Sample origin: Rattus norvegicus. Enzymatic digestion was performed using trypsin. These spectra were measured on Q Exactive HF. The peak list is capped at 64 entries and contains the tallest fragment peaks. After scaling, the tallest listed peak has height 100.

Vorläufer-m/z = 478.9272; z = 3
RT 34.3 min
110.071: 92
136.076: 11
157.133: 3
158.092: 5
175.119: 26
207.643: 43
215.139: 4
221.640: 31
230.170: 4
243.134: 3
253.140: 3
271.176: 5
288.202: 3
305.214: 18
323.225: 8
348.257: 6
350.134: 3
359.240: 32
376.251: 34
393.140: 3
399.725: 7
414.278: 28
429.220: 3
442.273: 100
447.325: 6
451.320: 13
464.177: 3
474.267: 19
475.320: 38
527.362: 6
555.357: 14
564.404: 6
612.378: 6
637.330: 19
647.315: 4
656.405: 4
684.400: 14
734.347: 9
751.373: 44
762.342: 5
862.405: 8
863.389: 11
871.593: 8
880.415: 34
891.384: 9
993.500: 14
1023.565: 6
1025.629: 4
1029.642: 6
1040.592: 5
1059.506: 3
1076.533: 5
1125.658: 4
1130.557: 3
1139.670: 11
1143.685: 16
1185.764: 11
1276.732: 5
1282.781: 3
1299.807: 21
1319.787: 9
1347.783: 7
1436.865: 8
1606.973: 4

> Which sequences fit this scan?
1. [TMTpro]-HLENYDAIR [99%]

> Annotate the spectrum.
442.273 = b1, 110.071 = imm(H), 751.373 = y6, 880.415 = y7, 359.240 = y3, 221.640 = b1^2, 414.278 = a1, 175.119 = y1, 637.330 = y5, 474.267 = y4, 305.214 = tag ion, 684.400 = b3, 993.500 = y8, 555.357 = b2, 136.076 = imm(Y), 863.389 = y7-17, 734.347 = y6-17, 862.405 = y7-18, 399.725 = b4^2, 527.362 = a2, 1076.533 = b6, 271.176 = y2-17, 158.092 = y1-17, 215.139 = internal LE-28, 656.405 = a3, 288.202 = y2, 464.177 = internal NYDA, 350.134 = internal YDA, 243.134 = internal LE, 393.140 = internal NYD, 1059.506 = b6-17

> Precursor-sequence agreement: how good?
Calculated m/z 478.9269 implies an error of +0.7 ppm.

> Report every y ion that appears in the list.
y1, y2, y3, y4, y5, y6, y7 and y8.